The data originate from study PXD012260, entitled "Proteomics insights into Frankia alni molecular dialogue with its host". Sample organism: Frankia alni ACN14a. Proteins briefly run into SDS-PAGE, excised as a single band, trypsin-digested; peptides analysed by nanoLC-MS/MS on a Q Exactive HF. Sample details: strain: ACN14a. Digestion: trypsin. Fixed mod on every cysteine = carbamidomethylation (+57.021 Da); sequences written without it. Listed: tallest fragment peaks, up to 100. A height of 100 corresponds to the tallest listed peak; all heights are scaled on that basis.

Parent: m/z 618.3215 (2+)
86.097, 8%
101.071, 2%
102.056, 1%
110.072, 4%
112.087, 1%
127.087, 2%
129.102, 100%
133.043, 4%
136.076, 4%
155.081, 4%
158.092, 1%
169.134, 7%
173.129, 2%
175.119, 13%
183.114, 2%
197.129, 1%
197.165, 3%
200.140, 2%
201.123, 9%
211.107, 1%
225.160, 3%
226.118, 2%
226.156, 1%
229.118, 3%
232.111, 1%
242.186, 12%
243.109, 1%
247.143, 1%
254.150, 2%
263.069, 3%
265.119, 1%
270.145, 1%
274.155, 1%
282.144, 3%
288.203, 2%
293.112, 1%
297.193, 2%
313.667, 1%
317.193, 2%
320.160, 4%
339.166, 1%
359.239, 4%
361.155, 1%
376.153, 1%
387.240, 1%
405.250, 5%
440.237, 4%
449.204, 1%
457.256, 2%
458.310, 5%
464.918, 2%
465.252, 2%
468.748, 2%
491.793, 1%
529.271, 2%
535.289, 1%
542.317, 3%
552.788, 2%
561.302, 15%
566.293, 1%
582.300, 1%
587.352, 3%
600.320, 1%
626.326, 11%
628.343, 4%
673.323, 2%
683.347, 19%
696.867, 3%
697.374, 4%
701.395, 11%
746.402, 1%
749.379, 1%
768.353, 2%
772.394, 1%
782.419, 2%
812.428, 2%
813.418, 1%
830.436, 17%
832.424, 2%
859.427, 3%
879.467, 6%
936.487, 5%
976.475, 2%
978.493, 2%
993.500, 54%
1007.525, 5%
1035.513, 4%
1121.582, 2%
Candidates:
1. EVAGPVGPPDAAR (99%)
Chemical formula: C53H86N16O18; Mass error: -1.7 ppm; Bonds covered: 9 of 12; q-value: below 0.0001; Protein match: Uncharacterized protein (FRAAL6510, Q0RBQ1); Position in protein: 40-52; Order not shown by the fragments: E1-V2, P9-D10
Annotation:
ion	m/z
a1	102.056
immonium R-17	112.087
y1-17	158.092
y1	175.119
a2	201.123
b2-18	211.107
int AGP	226.118
b2	229.118
int GPV	254.150
b3-18	282.144
y6^2+	313.667
y3	317.193
b4-18	339.166
y9^2+	440.237
y10^2+	468.748
y5	529.271
b6-18	535.289
y6	626.326
y7	683.347
y8	782.419
y9	879.467
y10	936.487
y11	1007.525